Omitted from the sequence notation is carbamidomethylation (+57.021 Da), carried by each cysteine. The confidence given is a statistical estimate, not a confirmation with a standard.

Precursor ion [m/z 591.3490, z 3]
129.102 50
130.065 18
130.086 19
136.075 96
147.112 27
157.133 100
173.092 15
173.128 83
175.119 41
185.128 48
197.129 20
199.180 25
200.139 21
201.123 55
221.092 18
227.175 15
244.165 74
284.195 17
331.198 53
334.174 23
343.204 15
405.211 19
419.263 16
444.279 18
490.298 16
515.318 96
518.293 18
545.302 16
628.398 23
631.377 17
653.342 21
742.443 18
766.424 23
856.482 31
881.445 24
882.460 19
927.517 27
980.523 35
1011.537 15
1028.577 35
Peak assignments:
157.133	a2
136.075	immonium Y
515.318	y5
173.128	internal LS-CO
244.165	y2
201.123	internal LS
331.198	y3
129.102	y1-H2O
185.128	b2
1028.577	y10
856.482	y8
927.517	y9
147.112	y1
199.180	internal LL-CO
334.174	internal LYG
628.398	y6
405.211	b4
130.086	y1-NH3
518.293	b5
221.092	internal YG
742.443	y7
444.279	y4
284.195	internal GLL
631.377	b6
490.298	a5
1011.537	y10-NH3
173.092	internal TA
227.175	internal LL
Sequences that fit:
* ALYGLLLTANNIALSPK (99%)
PTMs: none; Elemental formula: C82H138N20O23; Precursor error: +0.5 ppm; Bond coverage: 14 of 16; Precursor neutral mass: 1771.025 Da

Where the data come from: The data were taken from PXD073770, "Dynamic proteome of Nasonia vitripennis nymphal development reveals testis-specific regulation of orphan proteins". The sample was obtained from Nasonia vitripennis. Tissues crushed in liquid nitrogen, lysed in PBS with 0.1% SDS and protease inhibitors; 15 µg short-run SDS-PAGE, single band in-gel reduced, alkylated, trypsin-digested; label-free nanoLC-MS/MS on Q Exactive HF. Enzyme: trypsin. What were the spectra measured on? Q Exactive HF.